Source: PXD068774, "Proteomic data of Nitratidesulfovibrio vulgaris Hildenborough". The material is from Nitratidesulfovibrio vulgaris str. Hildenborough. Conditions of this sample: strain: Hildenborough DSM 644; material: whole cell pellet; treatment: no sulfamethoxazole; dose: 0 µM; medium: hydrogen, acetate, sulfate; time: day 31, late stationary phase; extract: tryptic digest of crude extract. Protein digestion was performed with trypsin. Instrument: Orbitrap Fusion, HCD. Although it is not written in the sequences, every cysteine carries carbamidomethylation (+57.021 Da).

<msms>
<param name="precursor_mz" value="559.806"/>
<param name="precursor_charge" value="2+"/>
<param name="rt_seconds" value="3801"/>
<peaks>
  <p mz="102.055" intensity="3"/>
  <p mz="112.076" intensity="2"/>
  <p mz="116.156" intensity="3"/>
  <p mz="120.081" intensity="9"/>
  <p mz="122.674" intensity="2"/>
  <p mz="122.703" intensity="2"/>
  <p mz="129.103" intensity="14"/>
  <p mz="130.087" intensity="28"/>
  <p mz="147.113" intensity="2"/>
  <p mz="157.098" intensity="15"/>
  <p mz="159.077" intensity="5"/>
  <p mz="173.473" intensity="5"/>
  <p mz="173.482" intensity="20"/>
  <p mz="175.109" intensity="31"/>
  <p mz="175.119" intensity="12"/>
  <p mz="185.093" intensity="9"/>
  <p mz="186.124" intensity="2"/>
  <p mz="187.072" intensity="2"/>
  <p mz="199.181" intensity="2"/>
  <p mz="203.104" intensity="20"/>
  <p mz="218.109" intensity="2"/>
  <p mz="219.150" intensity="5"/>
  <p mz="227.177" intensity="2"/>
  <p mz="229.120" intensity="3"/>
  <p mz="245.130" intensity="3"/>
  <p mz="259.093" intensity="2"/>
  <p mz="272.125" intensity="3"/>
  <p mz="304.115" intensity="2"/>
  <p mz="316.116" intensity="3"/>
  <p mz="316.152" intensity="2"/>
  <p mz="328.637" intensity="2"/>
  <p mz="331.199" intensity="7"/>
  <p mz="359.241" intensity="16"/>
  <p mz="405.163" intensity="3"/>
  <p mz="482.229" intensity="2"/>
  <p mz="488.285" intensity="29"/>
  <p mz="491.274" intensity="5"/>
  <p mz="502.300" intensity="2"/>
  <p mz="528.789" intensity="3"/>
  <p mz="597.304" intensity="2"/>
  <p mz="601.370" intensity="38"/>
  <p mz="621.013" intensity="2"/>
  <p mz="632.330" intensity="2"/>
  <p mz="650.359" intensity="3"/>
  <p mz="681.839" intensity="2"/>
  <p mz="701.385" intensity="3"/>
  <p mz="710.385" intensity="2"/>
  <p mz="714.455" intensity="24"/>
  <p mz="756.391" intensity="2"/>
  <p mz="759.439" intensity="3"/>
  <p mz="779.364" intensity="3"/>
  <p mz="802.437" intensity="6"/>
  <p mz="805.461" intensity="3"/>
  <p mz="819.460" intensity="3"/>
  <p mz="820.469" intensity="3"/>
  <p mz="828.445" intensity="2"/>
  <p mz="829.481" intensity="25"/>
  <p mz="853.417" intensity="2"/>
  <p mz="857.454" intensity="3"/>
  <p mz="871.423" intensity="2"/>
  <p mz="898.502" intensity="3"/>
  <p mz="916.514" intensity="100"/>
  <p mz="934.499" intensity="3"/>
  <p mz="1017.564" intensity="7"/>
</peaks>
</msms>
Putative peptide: TTSDLLEALR (99%)
Modifications: none
Theoretical neutral mass: 1117.5979 Da
Intensity explained: 63%
Neutral mass: 1117.597 Da
Residues whose order the peaks leave open: A8-L9
Explained peaks: 102.055: imm(E), 175.109: a2, 175.119: y1, 185.093: b2-18, 199.181: internal LL-28, 203.104: b2, 227.177: internal LL, 229.120: internal DL, 272.125: b3-18, 304.115: internal TSD, 316.152: internal SDL, 359.241: y3, 405.163: b4, 488.285: y4, 601.370: y5, 714.455: y6, 829.481: y7, 898.502: y8-18, 916.514: y8, 1017.564: y9